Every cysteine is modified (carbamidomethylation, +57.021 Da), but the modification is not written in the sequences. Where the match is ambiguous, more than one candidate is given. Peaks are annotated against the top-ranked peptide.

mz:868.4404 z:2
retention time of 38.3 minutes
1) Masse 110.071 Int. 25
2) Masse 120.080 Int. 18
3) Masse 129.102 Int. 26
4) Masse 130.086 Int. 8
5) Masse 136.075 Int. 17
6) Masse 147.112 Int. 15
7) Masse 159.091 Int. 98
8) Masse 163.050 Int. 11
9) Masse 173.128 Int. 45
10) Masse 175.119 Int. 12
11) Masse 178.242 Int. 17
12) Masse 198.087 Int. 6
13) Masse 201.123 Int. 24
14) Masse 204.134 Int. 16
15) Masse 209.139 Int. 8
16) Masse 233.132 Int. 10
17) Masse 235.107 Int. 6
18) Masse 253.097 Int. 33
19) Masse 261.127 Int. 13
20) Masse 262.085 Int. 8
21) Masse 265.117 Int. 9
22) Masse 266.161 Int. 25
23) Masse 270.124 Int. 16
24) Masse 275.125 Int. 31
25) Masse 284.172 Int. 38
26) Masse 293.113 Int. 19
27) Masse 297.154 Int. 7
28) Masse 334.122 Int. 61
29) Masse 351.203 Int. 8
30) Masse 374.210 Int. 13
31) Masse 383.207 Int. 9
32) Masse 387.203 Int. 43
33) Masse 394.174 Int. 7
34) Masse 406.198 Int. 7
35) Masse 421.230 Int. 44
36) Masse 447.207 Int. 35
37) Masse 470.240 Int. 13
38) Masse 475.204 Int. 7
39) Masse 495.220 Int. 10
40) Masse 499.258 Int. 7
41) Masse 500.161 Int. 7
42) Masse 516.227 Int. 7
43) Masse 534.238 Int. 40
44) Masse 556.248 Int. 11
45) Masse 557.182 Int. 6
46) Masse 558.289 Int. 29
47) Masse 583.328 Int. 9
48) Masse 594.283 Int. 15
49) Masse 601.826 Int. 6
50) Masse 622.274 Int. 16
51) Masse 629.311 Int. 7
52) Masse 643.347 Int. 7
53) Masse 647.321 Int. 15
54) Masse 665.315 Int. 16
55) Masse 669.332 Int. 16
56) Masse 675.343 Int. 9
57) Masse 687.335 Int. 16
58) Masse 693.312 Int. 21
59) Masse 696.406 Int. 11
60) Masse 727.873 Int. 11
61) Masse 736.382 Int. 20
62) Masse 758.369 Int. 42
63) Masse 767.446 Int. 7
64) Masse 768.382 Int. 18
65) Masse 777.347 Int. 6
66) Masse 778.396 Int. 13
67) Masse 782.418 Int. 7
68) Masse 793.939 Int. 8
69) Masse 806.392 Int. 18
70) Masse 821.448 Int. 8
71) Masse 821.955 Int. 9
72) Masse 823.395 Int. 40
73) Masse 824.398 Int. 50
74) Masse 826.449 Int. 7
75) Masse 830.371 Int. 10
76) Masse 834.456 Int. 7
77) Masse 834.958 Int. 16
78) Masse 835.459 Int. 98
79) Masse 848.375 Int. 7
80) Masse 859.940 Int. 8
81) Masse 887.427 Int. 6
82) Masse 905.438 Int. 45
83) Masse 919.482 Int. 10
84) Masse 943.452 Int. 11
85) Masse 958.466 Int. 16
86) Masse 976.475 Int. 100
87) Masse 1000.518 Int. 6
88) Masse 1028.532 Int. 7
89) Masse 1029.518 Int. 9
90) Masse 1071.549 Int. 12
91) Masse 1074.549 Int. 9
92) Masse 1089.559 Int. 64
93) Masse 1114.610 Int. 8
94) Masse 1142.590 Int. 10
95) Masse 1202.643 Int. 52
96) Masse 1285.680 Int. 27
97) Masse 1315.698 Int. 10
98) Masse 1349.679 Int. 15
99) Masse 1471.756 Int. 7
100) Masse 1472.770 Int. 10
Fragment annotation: 147.112 y1 +K, 284.172 y2 +H, 421.230 y3 +H, 558.289 y4 +H, 687.335 y5 +E, 758.369 y6 +A, 905.438 y7 +F, 976.475 y8 +A, 1089.559 y9 +L, 1202.643 y10 +L, 601.826 y10^2, 1349.679 y11 +M[Oxidation], 675.343 y11^2, 768.382 y12^2 +W, 201.123 b2 +TV, 387.203 b3 +W, 534.238 b4 +M[Oxidation], 647.321 b5 +L, 129.102 y1-H2O, 130.086 y1-NH3, 266.161 y2-H2O, 887.427 y7-H2O, 958.466 y8-H2O, 1071.549 y9-H2O, 1285.680 y11-CH4SO, 643.347 y11-CH4SO^2, 1471.756 y12-CH4SO, 736.382 y12-CH4SO^2, 470.240 b4-CH4SO, 516.227 b4-H2O, 583.328 b5-CH4SO, 629.311 b5-H2O, 696.406 b6-CH4SO, 767.446 b7-CH4SO, 173.128 a2, 233.132 internal M[Oxidation]L-CO, 261.127 internal M[Oxidation]L, 275.125 internal HH, 334.122 internal WM[Oxidation], 374.210 internal M[Oxidation]LL, 447.207 internal WM[Oxidation]L, 475.204 internal AEHH, 110.071 immonium H, 120.080 immonium F, 159.091 immonium W, 1472.770 y12-CH4SO isotope
Possible peptides:
#1 TVWM[Oxidation]LLAFAEHHHK (almost certain, 99%)
Modified residues: oxidation on M4
Molecular formula: C81H118N22O19S
Calculated mass: 1734.8664 Da
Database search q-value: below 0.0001
Precursor neutral mass: 1734.866 Da

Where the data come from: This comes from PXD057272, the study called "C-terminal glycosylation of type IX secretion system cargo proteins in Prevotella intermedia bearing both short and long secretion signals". Source species: Prevotella intermedia ATCC 25611 = DSM 20706. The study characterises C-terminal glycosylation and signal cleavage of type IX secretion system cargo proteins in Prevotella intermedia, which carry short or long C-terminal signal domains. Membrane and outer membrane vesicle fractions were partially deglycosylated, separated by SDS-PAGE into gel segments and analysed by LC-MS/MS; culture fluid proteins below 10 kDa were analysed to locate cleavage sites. Recorded for this sample: strain: ATCC 25611; medium: brain-heart infusion and tryptic soy broth with hemin, vitamin K and cysteine; time: 24 h growth. Proteins were cut into peptides with trypsin. Acquisition instrument: Orbitrap Fusion Lumos.